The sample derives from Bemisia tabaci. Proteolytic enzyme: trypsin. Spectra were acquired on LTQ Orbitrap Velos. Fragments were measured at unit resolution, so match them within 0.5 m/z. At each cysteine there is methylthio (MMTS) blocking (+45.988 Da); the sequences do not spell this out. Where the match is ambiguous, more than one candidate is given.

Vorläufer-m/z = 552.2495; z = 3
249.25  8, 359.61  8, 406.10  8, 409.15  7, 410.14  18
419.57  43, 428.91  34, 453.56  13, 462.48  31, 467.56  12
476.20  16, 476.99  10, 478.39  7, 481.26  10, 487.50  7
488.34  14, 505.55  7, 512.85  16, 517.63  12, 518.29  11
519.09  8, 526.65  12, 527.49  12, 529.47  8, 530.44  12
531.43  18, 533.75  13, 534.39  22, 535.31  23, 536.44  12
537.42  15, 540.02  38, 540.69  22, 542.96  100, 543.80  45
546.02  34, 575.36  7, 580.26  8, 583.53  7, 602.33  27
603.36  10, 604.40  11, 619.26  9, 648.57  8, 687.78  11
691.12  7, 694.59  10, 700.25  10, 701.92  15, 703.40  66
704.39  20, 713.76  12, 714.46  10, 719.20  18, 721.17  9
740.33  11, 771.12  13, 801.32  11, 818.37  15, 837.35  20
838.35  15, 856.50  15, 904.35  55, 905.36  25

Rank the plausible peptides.
MDATANDVPSTYDVR (highly likely, 95%)

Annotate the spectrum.
740.33: y6
837.35: y7 +P
419.57: y7++
583.53: y10++ +NDV
604.40: b6
719.20: b7 +D
818.37: b8 +V

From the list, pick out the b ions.
b6, b7 and b8.